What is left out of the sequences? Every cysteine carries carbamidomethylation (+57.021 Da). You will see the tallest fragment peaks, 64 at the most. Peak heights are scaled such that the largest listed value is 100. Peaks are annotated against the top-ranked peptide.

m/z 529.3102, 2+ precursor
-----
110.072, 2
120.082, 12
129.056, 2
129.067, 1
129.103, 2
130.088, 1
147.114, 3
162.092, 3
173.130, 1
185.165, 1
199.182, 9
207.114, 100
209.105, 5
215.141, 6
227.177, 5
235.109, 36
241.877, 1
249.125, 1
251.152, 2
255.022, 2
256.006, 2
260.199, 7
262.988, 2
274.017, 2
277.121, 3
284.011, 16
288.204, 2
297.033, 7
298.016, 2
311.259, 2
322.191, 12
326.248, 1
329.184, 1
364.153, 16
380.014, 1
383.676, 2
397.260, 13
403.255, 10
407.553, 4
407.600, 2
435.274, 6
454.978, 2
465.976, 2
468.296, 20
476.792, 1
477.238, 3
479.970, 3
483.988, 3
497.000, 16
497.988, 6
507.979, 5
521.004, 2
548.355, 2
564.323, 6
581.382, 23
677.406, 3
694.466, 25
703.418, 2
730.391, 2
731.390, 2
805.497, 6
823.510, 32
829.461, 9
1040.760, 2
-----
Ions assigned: immonium H (110.072); immonium F (120.082); y1-H2O (129.103); y1-NH3 (130.088); y1 (147.114); int II-CO (199.182); a2 (207.114); int AH (209.105); int II (227.177); b2 (235.109); int FQ(deam)-CO (249.125); int HL (251.152); y2 (260.199); int FQ(deam) (277.121); int IAH (322.191); b3 (364.153); y3 (397.260); int IIAH (435.274); y4 (468.296); b4 (477.238); y5 (581.382); y6 (694.466); y7 (823.510)
Call: SFQ(deam)IIAHLK
Est. probability: 99%
Chemical formula: C50H80N12O13; Precursor error: +8.6 ppm; Share of listed intensity explained: 70%; From protein: Inhibitor of nuclear factor kappa-B kinase-interacting protein (IKBIP, Q70UQ0); Position in protein: 112-120; Taxon: Homo sapiens; Order not fixed by the main ion series: S1-F2

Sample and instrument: Organism(s): Homo sapiens. The protease used was trypsin. The fragmentation method was HCD.